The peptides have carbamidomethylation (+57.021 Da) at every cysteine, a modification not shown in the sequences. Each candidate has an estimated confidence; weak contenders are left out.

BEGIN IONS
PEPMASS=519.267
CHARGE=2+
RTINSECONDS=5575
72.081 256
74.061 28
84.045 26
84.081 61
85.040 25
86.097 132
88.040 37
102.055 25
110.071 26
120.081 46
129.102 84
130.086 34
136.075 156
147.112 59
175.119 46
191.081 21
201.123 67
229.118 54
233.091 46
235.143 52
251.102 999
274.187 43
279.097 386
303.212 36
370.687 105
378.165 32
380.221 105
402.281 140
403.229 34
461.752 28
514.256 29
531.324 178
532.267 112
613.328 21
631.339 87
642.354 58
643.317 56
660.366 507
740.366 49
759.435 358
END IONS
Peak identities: 251.102 (a_2), 660.366 (y_5), 279.097 (b_2), 759.435 (y_6), 72.081 (immonium V), 531.324 (y_4), 136.075 (immonium Y), 402.281 (y_3), 380.221 (y_6^2), 129.102 (y_1-18), 201.123 (int(VE-28)), 84.081 (immonium K-17), 147.112 (y_1), 642.354 (y_5-18), 229.118 (int(VE)), 88.040 (a_1), 303.212 (y_2), 130.086 (y_1-17), 378.165 (b_3), 461.752 (y_7^2), 84.045 (immonium E-18), 102.055 (immonium E)
Candidates:
1. DYVEEVRK: 99%
Mods: none
Calculated mass: 1036.5189 Da
Matched intensity: 79%
Backbone bonds with an ion: 7 of 7
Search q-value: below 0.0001
Protein's organism: Danio rerio

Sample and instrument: The material is from Danio rerio. Sample details: material: whole brain homogenate. The protease here was trypsin. Instrument: Q Exactive.